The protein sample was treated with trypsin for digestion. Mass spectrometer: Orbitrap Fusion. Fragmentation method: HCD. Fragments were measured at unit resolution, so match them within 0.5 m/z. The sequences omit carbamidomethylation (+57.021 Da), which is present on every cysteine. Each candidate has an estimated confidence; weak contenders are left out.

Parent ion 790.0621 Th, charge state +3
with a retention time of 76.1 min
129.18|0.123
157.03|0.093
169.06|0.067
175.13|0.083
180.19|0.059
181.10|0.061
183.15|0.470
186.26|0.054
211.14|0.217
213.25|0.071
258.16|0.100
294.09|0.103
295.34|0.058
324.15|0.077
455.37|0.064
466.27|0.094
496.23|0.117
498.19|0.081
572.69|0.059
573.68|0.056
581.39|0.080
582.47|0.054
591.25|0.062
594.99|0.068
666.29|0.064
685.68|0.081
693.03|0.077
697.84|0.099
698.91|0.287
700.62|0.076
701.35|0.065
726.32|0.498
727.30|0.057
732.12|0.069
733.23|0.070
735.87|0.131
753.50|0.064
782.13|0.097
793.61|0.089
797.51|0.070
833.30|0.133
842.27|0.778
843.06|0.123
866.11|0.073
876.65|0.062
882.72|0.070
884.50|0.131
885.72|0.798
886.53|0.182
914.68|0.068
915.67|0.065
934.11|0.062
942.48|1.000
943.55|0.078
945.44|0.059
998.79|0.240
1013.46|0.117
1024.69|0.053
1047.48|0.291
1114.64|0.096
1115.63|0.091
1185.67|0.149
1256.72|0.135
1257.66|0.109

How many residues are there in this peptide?
Peptide length = 22 residues.

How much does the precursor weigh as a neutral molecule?
2367.164 Da, calculated as (m/z − 1.00728) × 3.

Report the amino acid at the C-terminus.
Arginine, R.

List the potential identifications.
SSTPILSPDTIAATESMAEKYR (0.99)

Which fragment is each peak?
175.13 b2 or y1; 258.16 b3-18; 466.27 y3; 581.39 b6-18; 685.68 y12^2; 735.87 y13^2; 793.61 y14^2; 797.51 y6; 842.27 y15^2; 876.65 y16-18^2; 884.50 y7; 885.72 y16^2; 998.79 y18^2; 1013.46 y8; 1047.48 y19^2; 1114.64 y9; 1185.67 y10; 1256.72 y11; 1257.66 y11 isotope

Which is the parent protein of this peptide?
L,D-transpeptidase family protein (KEC54_08040, A0A1P8QIM4), residues 54 to 75.

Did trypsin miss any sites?
1; cleavage was missed after K20.

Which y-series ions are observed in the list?
y3, y6, y7, y8, y9, y10, y11, y12, y13, y14, y15, y16, y18 and y19.

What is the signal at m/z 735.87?
You are looking at y13^2 at m/z 735.87, which corresponds to the last 13 residues (TIAATESMAEKYR), charge 2+.